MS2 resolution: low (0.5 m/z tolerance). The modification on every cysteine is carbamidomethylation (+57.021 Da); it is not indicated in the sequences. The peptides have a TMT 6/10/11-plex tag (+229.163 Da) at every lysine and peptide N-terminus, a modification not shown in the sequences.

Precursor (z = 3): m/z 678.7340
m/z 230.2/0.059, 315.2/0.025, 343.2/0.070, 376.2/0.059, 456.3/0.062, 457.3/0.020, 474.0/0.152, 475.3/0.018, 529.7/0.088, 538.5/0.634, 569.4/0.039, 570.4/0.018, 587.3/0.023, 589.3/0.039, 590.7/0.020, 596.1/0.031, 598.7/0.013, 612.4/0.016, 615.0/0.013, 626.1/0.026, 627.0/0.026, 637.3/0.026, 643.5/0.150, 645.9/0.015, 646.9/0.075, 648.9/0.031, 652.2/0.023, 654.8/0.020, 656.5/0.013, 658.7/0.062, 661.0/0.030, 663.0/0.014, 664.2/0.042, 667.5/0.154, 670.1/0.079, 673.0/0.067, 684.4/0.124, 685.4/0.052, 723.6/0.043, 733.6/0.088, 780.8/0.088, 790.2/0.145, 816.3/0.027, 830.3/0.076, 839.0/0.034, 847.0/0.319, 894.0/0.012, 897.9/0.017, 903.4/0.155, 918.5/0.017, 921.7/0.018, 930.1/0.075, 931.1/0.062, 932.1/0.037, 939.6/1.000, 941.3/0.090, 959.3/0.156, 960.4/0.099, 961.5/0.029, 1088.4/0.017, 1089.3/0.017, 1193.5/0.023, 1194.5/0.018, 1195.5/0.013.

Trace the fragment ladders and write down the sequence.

Precursor record: m/z 678.7340 | charge 3+ | neutral mass 2033.180 Da.

Reading the y ions from the C-terminus, with water plus a proton (19.018) as the start:
y1 376.2: +357.2 = K(+229.16)
y2 475.3: +99.1 = V
y3 589.3: +114.0 = N
Last y ion to MH+: 1444.9 = a gap, not read here

Reading from the N-terminal end, the b series starts at a proton (1.007):
b1 343.2: +342.2 = L/I with the terminal +229.16
b2 456.3: +113.1 = L/I
b3 569.4: +113.1 = L/I
b4 684.4: +115.0 = D

Joining the ladders at b 684.4 and y 589.3: 761.5 = a gap, not read here

Putting the steps together: LLLD<761.5>NVK. This is not a full sequence. Mass does not tell L from I, so L stands for either.

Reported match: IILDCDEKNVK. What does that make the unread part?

C(cam)DEK(tmt) weighs 761.358, for the gap of 761.5.
Calculated mass 2033.180 Da; observed 2033.180 Da.

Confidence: confident, 99%
Ion assignments: 315.2 (a1), 343.2 (b1), 376.2 (y1), 456.3 (b2), 474.0 (y4^2), 475.3 (y2), 529.7 (y5-NH3^2 or y5-H2O^2), 538.5 (y5^2), 569.4 (b3), 570.4 (b3+i), 589.3 (y3), 596.1 (y6^2), 684.4 (b4), 685.4 (b4+i), 733.6 (y8^2), 780.8 (b9^2 or y9-H2O^2), 790.2 (y9^2)